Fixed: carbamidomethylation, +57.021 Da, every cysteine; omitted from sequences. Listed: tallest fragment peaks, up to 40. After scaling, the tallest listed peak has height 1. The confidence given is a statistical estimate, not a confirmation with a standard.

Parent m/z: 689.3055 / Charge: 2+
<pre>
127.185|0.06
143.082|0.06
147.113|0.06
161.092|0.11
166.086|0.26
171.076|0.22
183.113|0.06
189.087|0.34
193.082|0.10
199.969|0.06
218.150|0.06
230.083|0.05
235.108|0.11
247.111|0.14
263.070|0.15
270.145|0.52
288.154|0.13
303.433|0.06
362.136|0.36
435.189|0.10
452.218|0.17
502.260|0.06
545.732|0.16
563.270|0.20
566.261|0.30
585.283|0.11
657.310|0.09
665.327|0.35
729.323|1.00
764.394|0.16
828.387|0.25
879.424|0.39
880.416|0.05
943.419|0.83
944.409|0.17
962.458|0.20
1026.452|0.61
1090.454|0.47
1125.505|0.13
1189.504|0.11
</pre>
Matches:
  STVM[Oxidation]DVYNSM[Oxidation]AK, very strong, 99%
Modified residues: oxidation on M4 and oxidation on M10
Calculated monoisotopic mass: 1376.5952 Da
Observed mass: 1376.596 Da
Peak labels: {"147.11": "y1", "161.09": "a2", "171.08": "b2-H2O", "189.09": "b2", "218.15": "y2", "247.11": "int VM[Oxidation]", "263.07": "int M[Oxidation]D", "270.15": "b3-H2O", "288.15": "b3", "362.14": "int VM[Oxidation]D", "435.19": "b4", "452.22": "y4", "502.26": "y5-CH4SO", "545.73": "y9++", "566.26": "y5", "585.28": "b6-CH4SO", "665.33": "y6-CH4SO", "729.32": "y6", "764.39": "y7-CH4SO", "828.39": "y7", "879.42": "y8-CH4SO", "943.42": "y8", "1026.45": "y9-CH4SO", "1090.45": "y9"}

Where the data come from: The digesting enzyme was trypsin. Fragment ions were generated by HCD.